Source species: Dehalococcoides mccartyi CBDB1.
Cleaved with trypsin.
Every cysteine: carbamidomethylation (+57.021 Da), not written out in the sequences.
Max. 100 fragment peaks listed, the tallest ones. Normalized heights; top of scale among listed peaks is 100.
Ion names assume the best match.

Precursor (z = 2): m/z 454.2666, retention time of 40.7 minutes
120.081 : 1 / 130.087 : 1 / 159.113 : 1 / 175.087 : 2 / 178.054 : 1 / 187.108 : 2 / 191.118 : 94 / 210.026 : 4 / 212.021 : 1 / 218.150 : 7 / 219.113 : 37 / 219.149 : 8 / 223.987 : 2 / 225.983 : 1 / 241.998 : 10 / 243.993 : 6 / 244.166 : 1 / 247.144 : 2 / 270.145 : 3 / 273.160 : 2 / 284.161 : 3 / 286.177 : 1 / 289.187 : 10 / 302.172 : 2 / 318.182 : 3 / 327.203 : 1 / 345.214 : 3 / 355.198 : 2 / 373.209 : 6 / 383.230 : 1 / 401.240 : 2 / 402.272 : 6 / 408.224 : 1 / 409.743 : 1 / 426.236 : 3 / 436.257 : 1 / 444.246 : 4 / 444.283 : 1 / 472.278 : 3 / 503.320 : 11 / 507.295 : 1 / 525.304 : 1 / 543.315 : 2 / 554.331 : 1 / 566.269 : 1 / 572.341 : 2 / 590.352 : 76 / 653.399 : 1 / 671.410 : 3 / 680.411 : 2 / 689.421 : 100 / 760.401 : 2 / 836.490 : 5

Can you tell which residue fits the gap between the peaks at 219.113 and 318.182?
The separation is 99.069, consistent with valine (V) at residue mass 99.068.

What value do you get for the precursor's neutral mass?
The m/z less the proton mass (1.00728), all multiplied by 2, is 906.519 Da.

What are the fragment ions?
y7	689.421
a2	191.118
y6	590.352
b2	219.113
y5	503.320
y3	289.187
FV-CO internal	219.149
y2	218.150
STLA internal	373.209
y4	402.272
y8	836.490
STL-H2O internal	284.161
y7-H2O	671.410
b3	318.182
y7^2	345.214
FV internal	247.144
y6-H2O	572.341
VS internal	187.108
STL internal	302.172
VSTL internal	401.240
VS-CO internal	159.113
y1-NH3	130.087
y8-H2O^2	409.743
TLA internal	286.177
imm F	120.081

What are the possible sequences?
1) AFVSTLAAK, confident, 99%

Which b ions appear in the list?
b2 and b3.

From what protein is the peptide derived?
Uncharacterized protein (C1G87_0774, A0A142V9Q3), residues 52 to 60.

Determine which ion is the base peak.
Assignment for m/z 689.421: y7, i.e. the last 7 residues (VSTLAAK), charge 1+.

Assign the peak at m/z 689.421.
The annotation at m/z 689.421 is y7, which stands for the last 7 residues (VSTLAAK), charge 1+.